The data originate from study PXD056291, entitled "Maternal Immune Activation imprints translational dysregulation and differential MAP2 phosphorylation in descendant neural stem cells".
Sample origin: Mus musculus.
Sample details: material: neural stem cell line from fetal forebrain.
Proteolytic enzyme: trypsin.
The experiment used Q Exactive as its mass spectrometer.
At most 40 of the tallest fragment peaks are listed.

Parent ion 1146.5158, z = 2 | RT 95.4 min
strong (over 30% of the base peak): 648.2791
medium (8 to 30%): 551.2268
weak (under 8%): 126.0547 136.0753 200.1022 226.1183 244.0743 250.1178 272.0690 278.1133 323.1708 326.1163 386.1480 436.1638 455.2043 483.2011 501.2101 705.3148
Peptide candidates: {"NYLDAQYYGDIGIGTPPQC(+57.02)F": "probable, 90%"}
Calculated mass: 2291.0205 Da | Error: -1.5 ppm | Matched intensity: 92% | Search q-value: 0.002 | Protein: Cathepsin D (Ctsd, P18242) | Location: 73-92 | Protein's organism: Mus musculus | Measured neutral mass: 2291.017 Da | Termini: one end was not made by the enzyme
Assignments:
imm. Y	136.0753
int AQ	200.1022
int PQ	226.1183
a2	250.1178
b2	278.1133
int PPQ	323.1708
y2	326.1163
int PQC(+57.02)	386.1480
y3-H2O	436.1638
int PPQC(+57.02)	483.2011
y4	551.2268
y5	648.2791
b6	705.3148